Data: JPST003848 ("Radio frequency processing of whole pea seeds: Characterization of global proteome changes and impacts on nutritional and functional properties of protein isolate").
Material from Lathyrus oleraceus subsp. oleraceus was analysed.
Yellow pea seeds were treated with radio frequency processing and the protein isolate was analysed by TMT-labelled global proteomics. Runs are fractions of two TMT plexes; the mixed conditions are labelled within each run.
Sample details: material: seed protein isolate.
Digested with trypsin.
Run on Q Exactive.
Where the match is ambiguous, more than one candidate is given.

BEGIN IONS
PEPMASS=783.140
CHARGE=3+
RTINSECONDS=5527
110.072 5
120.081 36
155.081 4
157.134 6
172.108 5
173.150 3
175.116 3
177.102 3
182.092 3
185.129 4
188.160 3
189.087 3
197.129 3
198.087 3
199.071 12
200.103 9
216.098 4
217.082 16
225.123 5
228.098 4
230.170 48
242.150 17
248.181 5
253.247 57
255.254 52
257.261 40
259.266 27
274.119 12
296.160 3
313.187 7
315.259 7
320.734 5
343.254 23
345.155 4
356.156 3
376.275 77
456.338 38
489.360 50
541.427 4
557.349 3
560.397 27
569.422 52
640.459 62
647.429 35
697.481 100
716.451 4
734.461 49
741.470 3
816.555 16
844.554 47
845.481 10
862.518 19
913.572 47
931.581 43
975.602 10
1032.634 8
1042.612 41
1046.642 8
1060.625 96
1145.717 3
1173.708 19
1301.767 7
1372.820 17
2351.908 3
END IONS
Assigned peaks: y1 at 376.28, y2 at 489.36, y3 at 560.40, y4 at 647.43, y5 at 734.46, y6 at 862.52, y7 at 975.60, y8 at 1046.64, b1 at 343.25, b2 at 456.34, b3 at 569.42, b4 at 640.46, b5 at 697.48, b6 at 844.55, b7 at 931.58, b8 at 1060.63, b9 at 1173.71, b10 at 1301.77, y5-H2O at 716.45, b7-H2O at 913.57, b8-H2O at 1042.61, a1 at 315.26, a3 at 541.43, a6 at 816.56, a8 at 1032.63, a9 at 1145.72, internal-LA-CO at 157.13, internal-QA-CO at 172.11, internal-LA at 185.13, internal-SE-CO at 189.09, internal-QS-H2O at 198.09, internal-SE-H2O at 199.07, internal-QA at 200.10, internal-QS at 216.10, internal-SE at 217.08, internal-IQ at 242.15, internal-IQA at 313.19, imm(F) at 120.08, whole tag at 230.17
Peptide call: [+229.1629]-LLLAGFSEIQALQSSAIK[+229.1629] [firm]
Modifications: a TMT 6/10/11-plex tag on the N-terminus and a TMT 6/10/11-plex tag on K18
Calculated monoisotopic mass: 2346.3928 Da
Bond coverage: 17 of 17
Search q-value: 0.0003
Protein: Anamorsin homolog (KIW84_073998, A0A9D4ZWA8)
Taxon: Pisum sativum
Stretches of unproven order: none